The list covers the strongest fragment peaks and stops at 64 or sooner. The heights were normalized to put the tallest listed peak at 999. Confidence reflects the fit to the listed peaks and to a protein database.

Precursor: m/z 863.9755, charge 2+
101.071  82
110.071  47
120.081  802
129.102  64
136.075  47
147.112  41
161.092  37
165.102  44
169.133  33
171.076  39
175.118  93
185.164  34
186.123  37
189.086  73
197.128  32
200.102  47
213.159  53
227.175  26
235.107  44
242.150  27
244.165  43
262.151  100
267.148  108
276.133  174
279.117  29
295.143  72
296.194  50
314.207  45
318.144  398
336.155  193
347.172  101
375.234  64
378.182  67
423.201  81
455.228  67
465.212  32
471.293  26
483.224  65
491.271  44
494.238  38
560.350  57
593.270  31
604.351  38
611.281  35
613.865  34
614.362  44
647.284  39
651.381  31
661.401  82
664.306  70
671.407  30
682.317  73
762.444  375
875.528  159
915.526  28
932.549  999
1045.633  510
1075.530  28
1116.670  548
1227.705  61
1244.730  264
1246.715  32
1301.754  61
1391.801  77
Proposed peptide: TSFFQALGITTKISRG 0.99
Mods: none | Calculated mass: 1725.9414 Da | Precursor mass error: -2.8 ppm | Matched intensity: 82% | Measured neutral mass: 1725.936 Da | Residues whose order the peaks leave open: T1-S2, K12-G16
Identified fragments: y9 (932.55), imm F (120.08), y11 (1116.67), y10 (1045.63), b3-H2O (318.14), y7 (762.44), y12 (1244.73), b3 (336.16), internal FQ (276.13), y8 (875.53), internal FF-CO (267.15), internal FQA (347.17), y6 (661.40), imm Q (101.07), internal FFQ (423.20), y13 (1391.80), b2 (189.09), b6 (682.32), internal FF (295.14), b6-H2O (664.31), a4 (455.23), b4 (483.22), y12-NH3 (1227.71), y5 (560.35), internal QA (200.10), internal SF (235.11), y12-H2O²⁺ isotope (614.36), b2-H2O (171.08), internal FFQA (494.24), a2 (161.09), b5 (611.28), y12-H2O²⁺ (613.87), b4-H2O (465.21), b5-H2O (593.27), y9-NH3 (915.53), internal ALG (242.15)

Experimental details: The sample originates from Homo sapiens. Conditions of this sample: run type: fraction series; strain: HCCLM3; material: cells; health: hepatocellular carcinoma; method: Q Exactive, data-dependent LC-MS/MS. Note that fragmentation was by HCD.